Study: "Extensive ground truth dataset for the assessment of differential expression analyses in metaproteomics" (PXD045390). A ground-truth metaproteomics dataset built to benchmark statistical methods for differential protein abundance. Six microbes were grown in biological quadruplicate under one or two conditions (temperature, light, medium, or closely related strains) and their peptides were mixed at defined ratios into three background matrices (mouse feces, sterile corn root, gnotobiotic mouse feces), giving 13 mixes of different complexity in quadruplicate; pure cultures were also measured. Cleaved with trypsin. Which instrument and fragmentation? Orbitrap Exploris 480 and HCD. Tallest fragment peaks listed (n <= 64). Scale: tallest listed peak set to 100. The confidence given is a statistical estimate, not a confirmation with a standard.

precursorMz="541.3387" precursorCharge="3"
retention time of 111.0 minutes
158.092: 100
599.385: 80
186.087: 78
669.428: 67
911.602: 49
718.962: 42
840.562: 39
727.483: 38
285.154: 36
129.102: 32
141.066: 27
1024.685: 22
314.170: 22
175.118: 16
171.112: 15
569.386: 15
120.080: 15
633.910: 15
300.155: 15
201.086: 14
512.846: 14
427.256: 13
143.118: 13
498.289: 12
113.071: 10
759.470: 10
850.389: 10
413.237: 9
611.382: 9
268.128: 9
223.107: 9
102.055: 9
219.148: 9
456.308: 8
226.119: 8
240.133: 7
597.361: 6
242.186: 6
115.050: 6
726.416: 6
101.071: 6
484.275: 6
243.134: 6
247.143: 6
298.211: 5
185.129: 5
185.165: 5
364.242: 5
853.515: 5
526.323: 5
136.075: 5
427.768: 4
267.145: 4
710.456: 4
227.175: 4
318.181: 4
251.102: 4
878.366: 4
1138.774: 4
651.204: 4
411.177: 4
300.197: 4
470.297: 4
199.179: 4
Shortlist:
- NAVAELLALKPTIIR [99%]
Modifications: none
Molecular formula: C74H132N20O20
Matched intensity: 76%
Measured neutral mass: 1620.994 Da
Residues whose order the peaks leave open: N1-A2, P11-I14
Fragment assignments: 102.055 imm E | 143.118 internal AV-CO | 158.092 a_2 | 171.112 internal AV | 175.118 y_1 | 185.129 internal LA | 186.087 b_2 | 199.179 internal LL-CO | 201.086 internal AE | 227.175 internal LL | 242.186 internal LK | 243.134 internal EL | 267.145 b_3-H2O | 268.128 b_3-NH3 | 285.154 b_3 | 298.211 internal LLA | 300.155 internal VAE | 300.197 y_5++ | 314.170 internal AEL | 364.242 y_6++ | 413.237 internal VAEL | 427.256 internal AELL | 456.308 y_8++ | 512.846 y_9++ | 569.386 y_10++ | 599.385 y_5 | 633.910 y_11++ | 669.428 y_12++ | 710.456 y_6-NH3 | 718.962 y_13++ | 727.483 y_6 | 840.562 y_7 | 911.602 y_8 | 1024.685 y_9